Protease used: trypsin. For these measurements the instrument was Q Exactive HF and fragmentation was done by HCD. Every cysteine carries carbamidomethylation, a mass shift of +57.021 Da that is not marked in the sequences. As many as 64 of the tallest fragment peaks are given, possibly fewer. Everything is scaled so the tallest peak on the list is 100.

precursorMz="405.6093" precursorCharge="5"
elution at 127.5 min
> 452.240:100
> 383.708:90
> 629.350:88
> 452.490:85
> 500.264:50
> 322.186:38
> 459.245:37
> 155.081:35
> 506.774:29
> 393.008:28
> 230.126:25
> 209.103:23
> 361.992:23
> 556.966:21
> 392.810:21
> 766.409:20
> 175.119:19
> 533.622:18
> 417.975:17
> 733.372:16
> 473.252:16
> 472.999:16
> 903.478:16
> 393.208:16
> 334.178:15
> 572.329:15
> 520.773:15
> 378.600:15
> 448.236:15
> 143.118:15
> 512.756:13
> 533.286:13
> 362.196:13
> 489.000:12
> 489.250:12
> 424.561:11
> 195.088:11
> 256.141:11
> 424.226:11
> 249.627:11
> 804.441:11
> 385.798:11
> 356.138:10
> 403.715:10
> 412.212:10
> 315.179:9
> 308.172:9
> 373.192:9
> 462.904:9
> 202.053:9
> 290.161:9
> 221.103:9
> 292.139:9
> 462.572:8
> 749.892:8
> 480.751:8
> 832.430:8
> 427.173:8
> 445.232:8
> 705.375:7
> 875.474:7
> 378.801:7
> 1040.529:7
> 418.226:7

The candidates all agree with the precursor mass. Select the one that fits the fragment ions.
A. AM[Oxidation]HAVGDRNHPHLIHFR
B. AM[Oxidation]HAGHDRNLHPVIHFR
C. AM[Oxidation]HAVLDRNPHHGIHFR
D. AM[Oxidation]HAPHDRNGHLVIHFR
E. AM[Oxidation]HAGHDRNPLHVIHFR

AM[Oxidation]HAVLDRNPHHGIHFR (C).

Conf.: very strong, 98%
Interpreted peaks: 155.081 b2-CH4SO; 175.119 y1; 195.088 internal HG; 209.103 internal HA; 230.126 y3 2+; 256.141 y6 3+; 292.139 b3-CH4SO; 308.172 internal HAV; 315.179 y5 2+; 322.186 y2; 334.178 y8 3+; 356.138 b3; 361.992 y15 5+; 362.196 y15 5+ 13C; 383.708 y6 2+; 392.810 prec-CH4SO 5+; 393.008 prec-CH4SO 5+ 13C; 393.208 prec-CH4SO 5+ 13C2; 424.226 y10 3+; 424.561 y10 3+ 13C; 427.173 b4; 445.232 internal HHGI; 452.240 y7 2+; 459.245 y3; 462.572 y11 3+; 462.904 y11 3+ 13C; 500.264 y12 3+; 512.756 b9 2+; 533.286 y13 3+; 533.622 y13 3+ 13C; 556.966 y14 3+; 572.329 y4; 629.350 y5; 749.892 y12 2+; 766.409 y6